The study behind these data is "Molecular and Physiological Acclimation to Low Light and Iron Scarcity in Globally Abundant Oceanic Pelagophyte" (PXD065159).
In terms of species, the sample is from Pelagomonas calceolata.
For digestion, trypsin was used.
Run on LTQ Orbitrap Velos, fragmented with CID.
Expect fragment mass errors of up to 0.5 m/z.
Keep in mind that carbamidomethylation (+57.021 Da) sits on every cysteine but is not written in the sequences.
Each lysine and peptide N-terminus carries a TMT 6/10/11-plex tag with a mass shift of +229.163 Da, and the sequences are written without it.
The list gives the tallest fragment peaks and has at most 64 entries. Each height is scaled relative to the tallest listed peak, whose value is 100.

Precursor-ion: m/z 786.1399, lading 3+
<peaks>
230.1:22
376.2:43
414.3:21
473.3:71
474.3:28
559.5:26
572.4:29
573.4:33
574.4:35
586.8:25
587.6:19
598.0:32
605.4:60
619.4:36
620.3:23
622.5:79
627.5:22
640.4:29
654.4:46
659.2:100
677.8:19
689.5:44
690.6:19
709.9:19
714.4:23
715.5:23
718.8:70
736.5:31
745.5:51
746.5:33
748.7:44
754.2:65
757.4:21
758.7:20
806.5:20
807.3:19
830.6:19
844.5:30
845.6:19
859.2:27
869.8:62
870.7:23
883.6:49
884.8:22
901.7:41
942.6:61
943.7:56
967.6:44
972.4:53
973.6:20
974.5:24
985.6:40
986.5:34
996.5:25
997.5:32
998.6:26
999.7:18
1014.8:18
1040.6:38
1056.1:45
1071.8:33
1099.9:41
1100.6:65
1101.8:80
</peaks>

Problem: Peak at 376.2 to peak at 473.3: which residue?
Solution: The gap comes to 97.1. The residue that fits is proline (P), residue mass 97.1.

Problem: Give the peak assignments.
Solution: 376.2 is y(1) | 473.3 is y(2) | 830.6 is y(3) | 901.7 is y(4) | 1071.8 is y(6) | 757.4 is y(10)++ | 806.5 is y(11)++ | 559.5 is b(3) | 745.5 is b(5) | 844.5 is b(6) | 1101.8 is b(8) | 586.8 is b(9)++ | 942.6 is b(14)++ | 1014.8 is y(5) or y(15)++ | 474.3 is y(2) isotope | 845.6 is b(6) isotope

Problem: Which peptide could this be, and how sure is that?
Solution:
  VTEADVEQALGIAKPK | 99%